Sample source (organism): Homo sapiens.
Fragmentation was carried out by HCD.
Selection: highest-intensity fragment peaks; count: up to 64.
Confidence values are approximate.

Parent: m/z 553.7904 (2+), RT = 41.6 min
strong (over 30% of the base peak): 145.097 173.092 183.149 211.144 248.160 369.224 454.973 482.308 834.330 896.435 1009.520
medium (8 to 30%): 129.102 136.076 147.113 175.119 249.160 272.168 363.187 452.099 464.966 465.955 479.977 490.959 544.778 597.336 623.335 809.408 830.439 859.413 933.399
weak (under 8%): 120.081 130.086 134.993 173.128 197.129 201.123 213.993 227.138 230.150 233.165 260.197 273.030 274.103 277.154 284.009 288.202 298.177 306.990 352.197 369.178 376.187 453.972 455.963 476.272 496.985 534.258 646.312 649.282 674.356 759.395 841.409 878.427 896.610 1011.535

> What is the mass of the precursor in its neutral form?
1105.566 Da, i.e. (m/z − 1.00728) × 2.

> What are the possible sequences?
PLSGEFLDTK
Certainty: confident, 99%

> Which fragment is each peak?
imm. F	120.08
y1-H2O+	129.10
y1-NH3+	130.09
y1+	147.11
LS-CO internal	173.13
a2+	183.15
LS internal	201.12
b2+	211.14
y2-H2O+	230.15
y2+	248.16
SGE internal	274.10
b3+	298.18
y3+	363.19
FLD internal	376.19
y4+	476.27
y5+	623.34
y7+	809.41
b8-H2O+	841.41
b8+	859.41
y8-H2O+	878.43
y8+	896.44
y9+	1009.52

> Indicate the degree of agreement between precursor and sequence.
Calculated m/z: 553.7900; error: +0.6 ppm.

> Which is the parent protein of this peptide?
Leukocyte immunoglobulin-like receptor subfamily B member 1 (LILRB1, Q8NHL6), residues 580 to 589; number of other genes with the same peptide: 1.

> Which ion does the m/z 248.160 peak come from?
The identity of the m/z 248.160 peak is y2+: the last 2 residues (TK), charge 1+.

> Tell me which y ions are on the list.
y1, y2, y3, y4, y5, y7, y8 and y9.